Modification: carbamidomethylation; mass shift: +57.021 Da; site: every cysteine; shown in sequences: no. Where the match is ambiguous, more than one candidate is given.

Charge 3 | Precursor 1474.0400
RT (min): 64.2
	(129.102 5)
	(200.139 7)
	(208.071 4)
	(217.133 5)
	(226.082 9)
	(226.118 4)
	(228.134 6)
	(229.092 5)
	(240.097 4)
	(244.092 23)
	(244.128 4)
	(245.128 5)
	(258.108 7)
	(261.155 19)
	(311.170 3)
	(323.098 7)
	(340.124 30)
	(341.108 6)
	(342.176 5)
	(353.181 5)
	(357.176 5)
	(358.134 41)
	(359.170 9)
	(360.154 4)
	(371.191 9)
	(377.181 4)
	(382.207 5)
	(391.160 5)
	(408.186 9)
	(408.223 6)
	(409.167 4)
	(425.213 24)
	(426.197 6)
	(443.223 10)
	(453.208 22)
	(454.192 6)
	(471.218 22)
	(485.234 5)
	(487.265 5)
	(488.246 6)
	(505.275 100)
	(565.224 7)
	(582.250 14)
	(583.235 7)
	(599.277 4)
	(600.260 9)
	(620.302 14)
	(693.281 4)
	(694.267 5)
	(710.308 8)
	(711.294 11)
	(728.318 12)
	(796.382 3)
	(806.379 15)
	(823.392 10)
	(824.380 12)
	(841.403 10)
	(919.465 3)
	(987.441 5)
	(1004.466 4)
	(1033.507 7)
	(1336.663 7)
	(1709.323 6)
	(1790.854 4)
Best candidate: ENNIEQIYPVNAISFHNIHNTFATGGSDGFVNIWDPFNK [90%]
From protein: Mitotic checkpoint protein BUB3 (BUB3, O43684)
Measured neutral mass: 4419.098 Da
Stretches of unproven order: E1-N2, P9-D28, G29-V31, N38-K39
Fragment assignments:
	(129.102 5) "y1-18"
	(200.139 7) "int. NI-28"
	(208.071 4) "n/a"
	(217.133 5) "int. PF-28"
	(226.082 9) "b2-18"
	(226.118 4) "n/a"
	(228.134 6) "int. NI"
	(229.092 5) "int. NN"
	(240.097 4) "int. EQ-18"
	(244.092 23) "b2"
	(244.128 4) "y2-17"
	(245.128 5) "int. PF"
	(258.108 7) "int. EQ"
	(261.155 19) "y2"
	(311.170 3) "int. PVN"
	(323.098 7) "n/a"
	(340.124 30) "b3-18"
	(341.108 6) "b3-17"
	(342.176 5) "int. NNI"
	(353.181 5) "int. IEQ-18"
	(357.176 5) "int. NIE"
	(358.134 41) "b3"
	(359.170 9) "int. PFN"
	(360.154 4) "int. DPF"
	(371.191 9) "int. IEQ"
	(377.181 4) "int. FATG"
	(382.207 5) "int. PVNA"
	(391.160 5) "n/a"
	(408.186 9) "n/a"
	(408.223 6) "y3"
	(409.167 4) "n/a"
	(425.213 24) "n/a"
	(426.197 6) "n/a"
	(443.223 10) "a4"
	(453.208 22) "b4-18"
	(454.192 6) "b4-17"
	(471.218 22) "b4"
	(485.234 5) "int. NIEQ"
	(487.265 5) "y4-18"
	(488.246 6) "y4-17"
	(505.275 100) "y4"
	(565.224 7) "n/a"
	(582.250 14) "b5-18"
	(583.235 7) "b5-17"
	(599.277 4) "n/a"
	(600.260 9) "b5"
	(620.302 14) "y5"
	(693.281 4) "n/a"
	(694.267 5) "n/a"
	(710.308 8) "b6-18"
	(711.294 11) "b6-17"
	(728.318 12) "b6"
	(796.382 3) "n/a"
	(806.379 15) "y6"
	(823.392 10) "b7-18"
	(824.380 12) "b7-17"
	(841.403 10) "b7"
	(919.465 3) "y7"
	(987.441 5) "b8-17"
	(1004.466 4) "b8"
	(1033.507 7) "y8"
	(1336.663 7) "y11"
	(1709.323 6) "n/a"
	(1790.854 4) "n/a"

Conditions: In terms of species, the sample is from Homo sapiens. Experimental condition: strain: HEK293; material: cells; extract: total proteome; method: SILAC labelling; fraction: 05. The peptides come from proteins digested with trypsin. Dissociation method: HCD.